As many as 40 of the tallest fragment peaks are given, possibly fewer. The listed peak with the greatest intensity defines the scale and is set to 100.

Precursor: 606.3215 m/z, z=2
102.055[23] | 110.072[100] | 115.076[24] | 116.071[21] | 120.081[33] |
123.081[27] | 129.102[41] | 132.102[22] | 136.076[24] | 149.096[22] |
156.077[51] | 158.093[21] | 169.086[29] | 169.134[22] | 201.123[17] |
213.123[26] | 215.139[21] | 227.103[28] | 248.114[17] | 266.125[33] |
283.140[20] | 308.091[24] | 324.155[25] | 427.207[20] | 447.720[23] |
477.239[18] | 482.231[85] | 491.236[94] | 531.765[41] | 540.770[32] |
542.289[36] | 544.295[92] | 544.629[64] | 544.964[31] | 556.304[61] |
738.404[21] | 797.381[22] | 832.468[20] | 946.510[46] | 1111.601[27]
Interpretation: AGHNFRNPSVL
P(correct): 99%
Close rivals: none close
Mods: none; Molecular formula: C53H82N18O15; Calculated monoisotopic mass: 1210.6207 Da; Precursor mass error: +6.4 ppm; Backbone bonds with an ion: 7 of 10; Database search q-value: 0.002; Protein's organism: Mus musculus; Observed mass: 1210.628 Da; Order taken from the database: A1-G2, F5-N7
Assigned peaks:
| m/z | ion |
|---|---|
| 110.072 | imm H |
| 120.081 | imm F |
| 132.102 | y1 |
| 248.114 | b3-H2O |
| 266.125 | b3 |
| 447.720 | b8++ |
| 482.231 | b9-H2O++ |
| 491.236 | b9++ |
| 531.765 | b10-H2O++ |
| 540.770 | b10++ |
| 542.289 | y9++ |
| 797.381 | b7 |
| 832.468 | y7 |
| 946.510 | y8 |

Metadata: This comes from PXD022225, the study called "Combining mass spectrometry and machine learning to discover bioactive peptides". Taxonomy: Mus musculus. The sample: material: brain; strain: C57BL/KS; genotype: Lepr db/+; health: lean control; time: age 15 weeks. Enzyme field: none; sample not digested. Method used for fragmentation: HCD.